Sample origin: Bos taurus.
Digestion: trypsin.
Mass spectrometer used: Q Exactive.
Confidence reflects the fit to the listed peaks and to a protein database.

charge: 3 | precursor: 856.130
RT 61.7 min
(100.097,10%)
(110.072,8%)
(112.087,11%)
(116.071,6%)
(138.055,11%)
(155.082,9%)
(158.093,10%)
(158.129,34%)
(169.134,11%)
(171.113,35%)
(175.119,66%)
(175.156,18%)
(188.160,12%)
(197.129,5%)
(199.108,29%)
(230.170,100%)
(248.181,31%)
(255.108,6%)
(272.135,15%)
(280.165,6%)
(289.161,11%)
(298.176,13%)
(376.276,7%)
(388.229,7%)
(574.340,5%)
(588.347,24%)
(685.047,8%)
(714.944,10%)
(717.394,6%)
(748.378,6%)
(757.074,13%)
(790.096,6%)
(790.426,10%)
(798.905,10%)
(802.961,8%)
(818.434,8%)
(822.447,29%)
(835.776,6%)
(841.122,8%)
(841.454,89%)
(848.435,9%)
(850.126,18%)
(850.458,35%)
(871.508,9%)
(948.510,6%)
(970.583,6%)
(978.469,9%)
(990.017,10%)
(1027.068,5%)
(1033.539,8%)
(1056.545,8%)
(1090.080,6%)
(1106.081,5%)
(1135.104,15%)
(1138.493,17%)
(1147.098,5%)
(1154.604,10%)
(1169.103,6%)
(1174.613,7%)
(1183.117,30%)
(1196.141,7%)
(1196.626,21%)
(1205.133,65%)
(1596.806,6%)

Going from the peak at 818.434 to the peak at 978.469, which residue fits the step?
The observed gap, 160.035, agrees with the residue mass of cysteine (C) with carbamidomethylation, 160.031.

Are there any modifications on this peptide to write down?
Yes, this peptide has a TMT 6/10/11-plex tag on K6, a TMT 6/10/11-plex tag on K9, carbamidomethylation on C10 and carbamidomethylation on C11.

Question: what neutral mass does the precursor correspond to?
Subtract 1.00728 from the m/z and multiply the result by 3: 2565.368 Da.

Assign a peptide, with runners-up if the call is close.
TPVSEK(tmt)VTK(tmt)C(cam)C(cam)TESLVNR
Probability: 99%
Alternative assignments: -

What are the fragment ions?
175.12	y1
289.16	y2
388.23	y3
588.35	y5
717.39	y6
818.43	y7
978.47	y8
1138.49	y9
748.38	y10(2+)
1596.81	y11
798.91	y11(2+)
848.44	y12(2+)
1027.07	y13(2+)
1135.10	y15(2+)
757.07	y15(3+)
790.10	y16(3+)
822.45	y17(3+)
199.11	b2
298.18	b3
871.51	b6
970.58	b7
714.94	b9(2+)
990.02	b13(2+)
1033.54	b14(2+)
1090.08	b15(2+)
1196.63	b17(2+)
158.09	y1-NH3
272.14	y2-NH3
280.17	b3-H2O
171.11	a2
850.13	precursor-H2O(3+)
850.46	precursor-NH3(3+)
169.13	PV-CO internal
197.13	PV internal
574.34	SEK(tmt) internal
112.09	immonium R-NH3
230.17	intact tag
790.43	y16(3+) iso1